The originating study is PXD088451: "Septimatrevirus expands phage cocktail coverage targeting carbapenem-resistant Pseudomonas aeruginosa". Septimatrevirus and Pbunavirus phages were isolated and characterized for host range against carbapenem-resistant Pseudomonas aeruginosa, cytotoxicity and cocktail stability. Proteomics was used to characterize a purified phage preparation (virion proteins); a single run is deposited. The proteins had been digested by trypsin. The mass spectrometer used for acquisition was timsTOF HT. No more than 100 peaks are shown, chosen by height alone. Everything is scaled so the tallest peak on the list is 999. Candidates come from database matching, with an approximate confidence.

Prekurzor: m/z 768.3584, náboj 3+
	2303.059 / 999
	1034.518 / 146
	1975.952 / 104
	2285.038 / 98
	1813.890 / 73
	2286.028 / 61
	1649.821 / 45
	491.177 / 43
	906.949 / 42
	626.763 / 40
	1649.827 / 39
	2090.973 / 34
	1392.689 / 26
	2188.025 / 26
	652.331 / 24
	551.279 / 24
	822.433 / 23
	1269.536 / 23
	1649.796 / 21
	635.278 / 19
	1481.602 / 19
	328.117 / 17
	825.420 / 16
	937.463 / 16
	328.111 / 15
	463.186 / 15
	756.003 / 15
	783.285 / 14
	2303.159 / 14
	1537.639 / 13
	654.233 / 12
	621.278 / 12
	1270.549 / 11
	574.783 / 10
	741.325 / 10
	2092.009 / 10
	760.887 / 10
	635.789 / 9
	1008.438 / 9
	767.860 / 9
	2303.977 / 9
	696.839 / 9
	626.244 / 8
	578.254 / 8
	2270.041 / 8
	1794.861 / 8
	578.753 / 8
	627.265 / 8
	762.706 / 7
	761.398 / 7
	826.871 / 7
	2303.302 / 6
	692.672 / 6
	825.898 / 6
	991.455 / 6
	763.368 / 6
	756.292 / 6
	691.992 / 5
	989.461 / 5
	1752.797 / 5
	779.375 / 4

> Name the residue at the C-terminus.
The residue is lysine (K).

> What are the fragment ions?
y5: 551.279
y6 +T: 652.331
y8 +GI: 822.433
y9 +D: 937.463
y10 +P: 1034.518
y11++ +N: 574.783
y13 +PF: 1392.689
y13++: 696.839
y14++ +K: 760.887
y15 +E: 1649.821
y15++: 825.420
y16++ +Y: 906.949
y17 +Y: 1975.952
y18 +D: 2090.973
y19 +P: 2188.025
b3 +DPD: 328.111
b4 +Y: 491.177
b5 +Y: 654.233
b6 +E: 783.285
b8 +KP: 1008.438
b9++ +F: 578.254
b10 +N: 1269.536
b10++: 635.278
b12 +PD: 1481.602
b12++: 741.325
b15 +GIT: 1752.797
y16-H2O: 1794.861
b10-NH3++: 626.763
a4: 463.186
a5: 626.244
parent: 2303.059
b9++ isotope: 578.753
b10-NH3++ isotope: 627.265
b10 isotope: 1270.549

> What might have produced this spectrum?
DPDYYEKPFNPDGITPGSYK, 0.99

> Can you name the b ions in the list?
b3, b4, b5, b6, b8, b9, b10, b12 and b15.

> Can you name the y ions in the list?
y5, y6, y8, y9, y10, y11, y13, y14, y15, y16, y17, y18 and y19.

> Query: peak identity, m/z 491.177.
Ion b4 is the peak at m/z 491.177: the first 4 residues (DPDY), charge 1+.